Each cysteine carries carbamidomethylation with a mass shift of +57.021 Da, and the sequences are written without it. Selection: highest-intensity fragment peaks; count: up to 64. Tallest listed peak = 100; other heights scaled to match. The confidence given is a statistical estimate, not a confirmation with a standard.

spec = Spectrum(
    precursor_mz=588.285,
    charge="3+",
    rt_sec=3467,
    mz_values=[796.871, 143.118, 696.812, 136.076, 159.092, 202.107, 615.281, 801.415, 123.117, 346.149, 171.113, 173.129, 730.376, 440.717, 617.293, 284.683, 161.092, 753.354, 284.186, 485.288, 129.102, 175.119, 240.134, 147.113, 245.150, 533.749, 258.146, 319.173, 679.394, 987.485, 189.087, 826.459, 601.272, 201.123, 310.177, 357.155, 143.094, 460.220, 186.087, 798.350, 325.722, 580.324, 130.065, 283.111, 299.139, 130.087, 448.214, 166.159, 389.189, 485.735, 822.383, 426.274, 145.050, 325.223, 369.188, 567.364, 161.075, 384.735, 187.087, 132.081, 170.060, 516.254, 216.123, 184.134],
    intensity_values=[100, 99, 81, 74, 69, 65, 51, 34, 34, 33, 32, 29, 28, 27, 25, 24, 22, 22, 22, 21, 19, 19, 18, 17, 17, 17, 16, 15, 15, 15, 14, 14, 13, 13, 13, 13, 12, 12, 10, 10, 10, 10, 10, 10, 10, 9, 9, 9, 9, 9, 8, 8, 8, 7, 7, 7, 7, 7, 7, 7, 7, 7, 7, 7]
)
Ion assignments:
175.12 y1 +R
319.17 y3 +GS
448.21 y4 +E
440.72 y7++ +RFE
533.75 y9++ +AD
615.28 y10++ +Y
696.81 y11++ +Y
753.35 y12++ +L
796.87 y13++ +S
171.11 b2 +GI
258.15 b3 +S
240.13 b3-H2O
143.12 a2
173.13 int. IS-CO
201.12 int. IS
136.08 immonium Y
Top hit: GISLYYADRFEEGSR
Assignment confidence: 0.99
Next best: n/a
Molecular formula: C78H115N21O26
Matched intensity: 45%
Bond coverage: 9 of 14
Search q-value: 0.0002
Source protein: Binding (Esi_0064_0015, D8LR87)
Position in protein: 57-71
Organism: Ectocarpus siliculosus
Precursor neutral mass: 1761.833 Da
Order taken from the database: G1-I2, A7-D8, R9-E11, G13-S14

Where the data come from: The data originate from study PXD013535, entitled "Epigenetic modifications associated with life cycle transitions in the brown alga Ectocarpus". The material is from Ectocarpus siliculosus. The sample: strain: Ec32; material: histones from isolated nuclei; extract: acid-extracted histones, SDS-PAGE gel band, protease digest. Proteins were digested with trypsin. MS instrument: Q Exactive HF-X | fragmentation: HCD.